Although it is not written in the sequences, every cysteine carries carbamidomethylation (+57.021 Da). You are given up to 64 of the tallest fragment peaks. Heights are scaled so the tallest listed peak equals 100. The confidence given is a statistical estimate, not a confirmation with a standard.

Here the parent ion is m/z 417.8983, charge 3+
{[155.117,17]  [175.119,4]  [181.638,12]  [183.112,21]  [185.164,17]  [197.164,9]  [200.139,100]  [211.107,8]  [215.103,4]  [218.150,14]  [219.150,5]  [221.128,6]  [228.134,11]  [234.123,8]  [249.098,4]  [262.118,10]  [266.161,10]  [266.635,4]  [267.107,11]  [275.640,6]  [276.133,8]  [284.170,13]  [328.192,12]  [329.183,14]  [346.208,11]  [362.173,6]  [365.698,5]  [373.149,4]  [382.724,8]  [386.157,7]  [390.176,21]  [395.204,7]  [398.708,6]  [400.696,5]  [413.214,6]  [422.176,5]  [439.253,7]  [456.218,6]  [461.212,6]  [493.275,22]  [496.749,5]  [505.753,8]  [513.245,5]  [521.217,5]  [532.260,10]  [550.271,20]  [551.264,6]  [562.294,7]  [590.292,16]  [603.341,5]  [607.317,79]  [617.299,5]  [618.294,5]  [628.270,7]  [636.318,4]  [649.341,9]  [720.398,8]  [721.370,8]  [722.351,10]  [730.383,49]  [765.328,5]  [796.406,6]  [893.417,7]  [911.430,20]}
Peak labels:
284.170,y2+ +HK
413.214,y3+ +E
550.271,y4+ +H
275.640,y4++
649.341,y5+ +V
796.406,y6+ +F
398.708,y6++
911.430,y7+ +D
456.218,y7++
505.753,y8++ +V
562.294,y9++ +L
603.341,b5+
266.161,y2-H2O+
395.204,y3-H2O+
532.260,y4-H2O+
266.635,y4-H2O++
893.417,y7-H2O+
496.749,y8-H2O++
439.253,b4-NH3+
Best match: KLVDFVHEHK (prob. 0.99)
Molecular formula: C58H90N16O15 | Calculated monoisotopic mass: 1250.6772 Da | Matched intensity: 21% | Bonds covered: 8 of 9 | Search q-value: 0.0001 | Protein: Repressible alkaline phosphatase (PHO8, P11491) | Protein positions: 412-421 | Organism: Saccharomyces cerevisiae | Measured neutral mass: 1250.673 Da

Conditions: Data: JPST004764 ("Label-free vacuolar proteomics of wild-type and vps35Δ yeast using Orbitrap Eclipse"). Source species: Saccharomyces cerevisiae. Sample details: strain: BY4741; material: isolated vacuoles; genotype: vps35 deletion; time: stationary phase. Digest: trypsin. Instrument = Orbitrap Eclipse; fragmentation = HCD.